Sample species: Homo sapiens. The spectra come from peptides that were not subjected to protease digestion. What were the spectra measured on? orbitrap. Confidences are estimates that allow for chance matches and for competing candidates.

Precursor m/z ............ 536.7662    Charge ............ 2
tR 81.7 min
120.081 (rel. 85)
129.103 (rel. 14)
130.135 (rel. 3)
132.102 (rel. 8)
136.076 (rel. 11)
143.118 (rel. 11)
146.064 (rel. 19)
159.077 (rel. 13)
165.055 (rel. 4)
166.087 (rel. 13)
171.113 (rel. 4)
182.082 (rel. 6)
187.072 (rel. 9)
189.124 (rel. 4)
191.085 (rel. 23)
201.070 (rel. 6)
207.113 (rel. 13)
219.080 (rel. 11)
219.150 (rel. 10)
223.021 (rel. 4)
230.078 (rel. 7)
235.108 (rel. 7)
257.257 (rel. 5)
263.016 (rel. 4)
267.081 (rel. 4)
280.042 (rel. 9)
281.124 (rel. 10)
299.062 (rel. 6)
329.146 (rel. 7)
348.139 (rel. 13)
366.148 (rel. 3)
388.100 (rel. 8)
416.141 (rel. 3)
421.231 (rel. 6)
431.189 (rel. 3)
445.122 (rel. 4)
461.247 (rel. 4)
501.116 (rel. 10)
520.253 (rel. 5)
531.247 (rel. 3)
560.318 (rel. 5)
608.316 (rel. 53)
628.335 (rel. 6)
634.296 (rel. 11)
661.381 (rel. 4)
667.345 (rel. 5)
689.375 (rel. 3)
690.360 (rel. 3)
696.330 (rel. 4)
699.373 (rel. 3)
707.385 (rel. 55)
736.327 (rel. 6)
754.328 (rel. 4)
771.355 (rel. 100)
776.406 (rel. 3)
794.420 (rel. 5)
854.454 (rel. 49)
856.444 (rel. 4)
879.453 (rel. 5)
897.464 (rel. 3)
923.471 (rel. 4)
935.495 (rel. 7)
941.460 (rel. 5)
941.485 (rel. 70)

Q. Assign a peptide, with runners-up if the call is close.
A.
- MSFVARNTF | 99%

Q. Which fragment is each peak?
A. imm(F) at 120.081; int. VA-CO at 143.118; y1 at 166.087; int. VA at 171.113; a2 at 191.085; b2-H2O at 201.070; int. SF-CO at 207.113; b2 at 219.080; int. SF at 235.108; b3-H2O at 348.139; b3 at 366.148; y4-NH3 at 520.253; y5 at 608.316; y6-H2O at 689.375; y6-NH3 at 690.360; y6 at 707.385; y7 at 854.454; y8-H2O at 923.471; y8 at 941.485

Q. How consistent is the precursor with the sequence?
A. Against the calculated m/z of 536.7659, the error is +0.6 ppm.

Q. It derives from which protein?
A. Collagen alpha-3(VI) chain (COL6A3, P12111), residues 2491 to 2499.

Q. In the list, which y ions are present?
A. y1, y5, y6, y7 and y8.